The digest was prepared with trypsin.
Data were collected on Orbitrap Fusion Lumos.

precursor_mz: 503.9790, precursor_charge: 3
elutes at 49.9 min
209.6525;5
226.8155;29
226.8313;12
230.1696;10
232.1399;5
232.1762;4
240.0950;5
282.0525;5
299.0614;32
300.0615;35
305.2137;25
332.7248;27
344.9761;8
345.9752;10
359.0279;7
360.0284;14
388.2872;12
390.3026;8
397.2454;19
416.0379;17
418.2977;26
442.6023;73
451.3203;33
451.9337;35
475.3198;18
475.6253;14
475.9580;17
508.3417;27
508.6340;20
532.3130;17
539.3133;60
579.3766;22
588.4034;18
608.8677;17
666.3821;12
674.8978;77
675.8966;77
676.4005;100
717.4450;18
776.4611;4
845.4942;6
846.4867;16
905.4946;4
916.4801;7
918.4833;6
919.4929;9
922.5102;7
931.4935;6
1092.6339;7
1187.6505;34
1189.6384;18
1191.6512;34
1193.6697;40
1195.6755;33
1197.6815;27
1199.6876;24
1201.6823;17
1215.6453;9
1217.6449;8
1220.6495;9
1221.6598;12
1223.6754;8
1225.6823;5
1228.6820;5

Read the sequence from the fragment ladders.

Precursor m/z 503.9790, charge 3+, neutral mass 1508.915 Da.

b-ion series, N-terminus onward, starting at 1.007 (a proton):
b1 418.2977: +417.2904 = L/I with the terminal +304.21
b2 475.3198: +57.0221 = G
b3 588.4034: +113.0836 = L/I
b4 717.4450: +129.0416 = E
b5 846.4867: +129.0417 = E
MH+ less water exceeds the last b ion by 645.43, corresponding to an unassigned stretch

Result: [+304.2071]-LGLEE<gap 645.43>, incomplete where a mass is shown. L is written for L/I.

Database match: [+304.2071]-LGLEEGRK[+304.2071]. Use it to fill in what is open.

645.43 Da is GRK[+304.2071], whose residues add up to 645.425.
The peptide's calculated mass is 1508.917 Da.

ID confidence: near certain, 98%
Interpreted peaks: 305.2137 tag ion, 332.7248 y3 2+, 390.3026 a1, 397.2454 y4 2+, 418.2977 b1, 451.3203 y1, 475.3198 b2, 588.4034 b3, 717.4450 b4, 776.4611 y4-NH3, 846.4867 b5, 905.4946 y5-NH3, 1092.6339 y7